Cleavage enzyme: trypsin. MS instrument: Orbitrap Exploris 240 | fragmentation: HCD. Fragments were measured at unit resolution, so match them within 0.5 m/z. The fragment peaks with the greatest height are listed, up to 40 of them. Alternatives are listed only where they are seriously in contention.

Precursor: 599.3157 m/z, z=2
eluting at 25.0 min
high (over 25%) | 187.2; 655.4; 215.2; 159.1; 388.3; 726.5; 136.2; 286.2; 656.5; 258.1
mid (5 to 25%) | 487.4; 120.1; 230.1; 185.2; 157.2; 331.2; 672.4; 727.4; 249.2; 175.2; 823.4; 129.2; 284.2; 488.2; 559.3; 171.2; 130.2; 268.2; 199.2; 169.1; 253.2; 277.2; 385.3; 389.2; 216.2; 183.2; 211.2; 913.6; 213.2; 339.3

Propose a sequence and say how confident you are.
DVAWAPAVGPSK (very high)

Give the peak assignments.
187.2 a2 | 655.4 y7 | 215.2 b2 | 159.1 imm. W | 388.3 y4 | 726.5 y8 | 286.2 b3 | 656.5 y7 13C | 258.1 a3 | 487.4 y5 | 331.2 y3 | 727.4 y8 13C | 129.2 y1-H2O | 268.2 b3-H2O | 389.2 y4 13C

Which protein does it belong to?
Protein SEC13 homolog (410030, A0A7M7GVY5), residues 212 to 223.

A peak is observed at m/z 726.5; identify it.
The peak at m/z 726.5 comes from y8, that is, the last 8 residues (APAVGPSK), charge 1+.